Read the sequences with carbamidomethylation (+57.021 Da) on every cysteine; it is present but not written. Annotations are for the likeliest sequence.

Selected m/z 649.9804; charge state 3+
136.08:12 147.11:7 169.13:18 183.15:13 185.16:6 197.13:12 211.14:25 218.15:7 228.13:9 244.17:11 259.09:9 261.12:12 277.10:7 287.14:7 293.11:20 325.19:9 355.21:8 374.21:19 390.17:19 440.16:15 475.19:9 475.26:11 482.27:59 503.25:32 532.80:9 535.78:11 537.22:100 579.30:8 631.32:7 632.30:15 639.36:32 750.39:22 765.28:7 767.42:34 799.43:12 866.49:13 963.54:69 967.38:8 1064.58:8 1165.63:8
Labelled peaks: y1 +K at 147.11 | y2 +A at 218.15 | y3 +H at 355.21 | y6 +GNL at 639.36 | y7 +Q at 767.42 | y8 +V at 866.49 | y9 +P at 963.54 | y9++ at 482.27 | y10 +T at 1064.58 | y10++ at 532.80 | y11 +T at 1165.63 | y7-NH3 at 750.39 | b8-H2O at 765.28 | b10-H2O at 967.38 | int. PV-CO at 169.13 | int. PV at 197.13 | int. VQ at 228.13 | int. PVQ at 325.19
Best hit: GSM[Oxidation]TM[Oxidation]GSVTTPVQGNLHAK
Conf.: secure, 99%
Other contenders: nothing close
Calculated mass: 1946.9190 Da | Precursor error: +0.2 ppm | Cleavages seen: 9 of 18 | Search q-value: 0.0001 | Measured neutral mass: 1946.919 Da

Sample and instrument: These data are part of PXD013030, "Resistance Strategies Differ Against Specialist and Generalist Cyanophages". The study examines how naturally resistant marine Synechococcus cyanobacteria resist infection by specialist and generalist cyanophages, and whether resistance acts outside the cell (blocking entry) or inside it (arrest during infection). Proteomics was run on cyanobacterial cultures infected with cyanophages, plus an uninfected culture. Sample details: organism: Synechococcus; treatment: cyanophage infection. The digest was prepared with trypsin. Instrument: Q Exactive; fragmentation: HCD.